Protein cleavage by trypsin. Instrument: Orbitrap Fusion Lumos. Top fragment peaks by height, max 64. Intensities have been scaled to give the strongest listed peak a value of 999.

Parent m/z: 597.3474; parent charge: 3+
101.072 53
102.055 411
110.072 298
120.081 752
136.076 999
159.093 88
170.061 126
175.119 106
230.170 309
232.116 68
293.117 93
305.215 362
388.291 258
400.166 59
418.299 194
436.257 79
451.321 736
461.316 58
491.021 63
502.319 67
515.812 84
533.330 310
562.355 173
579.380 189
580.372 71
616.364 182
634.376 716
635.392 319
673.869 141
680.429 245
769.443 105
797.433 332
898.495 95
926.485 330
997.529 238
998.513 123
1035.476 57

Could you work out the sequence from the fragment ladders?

A precursor at m/z 597.3474 with charge 3+ means a neutral mass of 1789.020 Da.

y series, reading in from the C-terminus, initial value water plus a proton (19.018):
y1 451.321: +432.303 = K(+304.21)
y2 579.380: +128.059 = Q
y3 680.429: +101.049 = T
Remaining mass between the last y ion and MH+: 1109.60 = unidentified residues

b ladder, read from the N-terminal end, beginning with a proton (1.007):
b1 418.299: +417.292 = L/I with the terminal +304.21
b2 533.330: +115.031 = D
b3 634.376: +101.046 = T
b4 797.433: +163.057 = Y
b5 926.485: +129.052 = E
b6 997.529: +71.044 = A

Given the precursor mass, the b ion at 997.529 and the y ion at 680.429 break bonds that are 113.08 apart: L/I

The peptide that matches is (+304.21)-LDTYEALTQK(+304.21), with a calculated mass of 1789.012 Da. Note that the steps do not separate L from I.

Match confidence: 99%
Peaks accounted for:
imm Y 136.076
y1 451.321
b3 634.376
imm E 102.055
cleaved tag 305.215
b4 797.433
b5 926.485
b2 533.330
y3 680.429
b6 997.529
b1 418.299
y2 579.380
b3-H2O 616.364
y2-NH3 562.355
a4 769.443
internal YE 293.117
imm Q 101.072